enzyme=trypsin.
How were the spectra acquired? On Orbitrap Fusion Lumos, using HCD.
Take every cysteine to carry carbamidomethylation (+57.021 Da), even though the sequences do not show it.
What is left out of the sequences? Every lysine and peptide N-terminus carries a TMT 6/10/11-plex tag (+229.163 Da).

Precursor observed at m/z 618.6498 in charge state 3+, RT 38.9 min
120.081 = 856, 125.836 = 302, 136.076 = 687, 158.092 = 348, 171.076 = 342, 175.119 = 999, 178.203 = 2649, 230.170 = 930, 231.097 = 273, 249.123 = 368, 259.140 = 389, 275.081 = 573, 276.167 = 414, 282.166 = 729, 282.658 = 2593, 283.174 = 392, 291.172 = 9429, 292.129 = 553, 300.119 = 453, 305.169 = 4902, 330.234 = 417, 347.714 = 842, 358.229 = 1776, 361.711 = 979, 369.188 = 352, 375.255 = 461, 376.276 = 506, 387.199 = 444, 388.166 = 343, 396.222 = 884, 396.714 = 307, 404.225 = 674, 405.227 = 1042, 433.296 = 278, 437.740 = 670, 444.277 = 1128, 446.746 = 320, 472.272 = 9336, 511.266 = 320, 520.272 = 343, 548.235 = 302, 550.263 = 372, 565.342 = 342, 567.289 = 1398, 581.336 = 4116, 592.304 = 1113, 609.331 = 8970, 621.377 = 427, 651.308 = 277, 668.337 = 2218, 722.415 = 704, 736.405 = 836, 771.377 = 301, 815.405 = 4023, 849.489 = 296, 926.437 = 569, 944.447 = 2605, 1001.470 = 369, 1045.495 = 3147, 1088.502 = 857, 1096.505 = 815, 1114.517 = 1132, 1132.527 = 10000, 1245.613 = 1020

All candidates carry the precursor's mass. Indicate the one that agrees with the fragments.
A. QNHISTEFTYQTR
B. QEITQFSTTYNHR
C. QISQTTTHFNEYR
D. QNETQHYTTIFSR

Which one? A, QNHISTEFTYQTR. Number of matched b and y ions: 18 for A, 2 for B, 2 for C and 3 for D.

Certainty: 0.99
Assigned peaks: 120.081 imm(F); 136.076 imm(Y); 158.092 y1-NH3; 175.119 y1; 230.170 whole tag; 231.097 int. TE; 249.123 int. FT; 259.140 y2-NH3; 276.167 y2; 292.129 int. YQ; 305.169 b3++; 330.234 a1; 358.229 b1; 361.711 b4++; 387.199 y3-NH3; 396.222 b5-H2O++; 396.714 b5-NH3++; 404.225 y3; 405.227 b5++; 444.277 a2; 446.746 b6-H2O++; 472.272 b2; 511.266 b7-H2O++; 520.272 b7++; 550.263 y4-NH3; 567.289 y4; 581.336 a3; 592.304 b3-NH3; 609.331 b3; 651.308 y5-NH3; 668.337 y5; 722.415 b4; 815.405 y6; 926.437 y7-H2O; 944.447 y7; 1045.495 y8; 1114.517 y9-H2O; 1132.527 y9; 1245.613 y10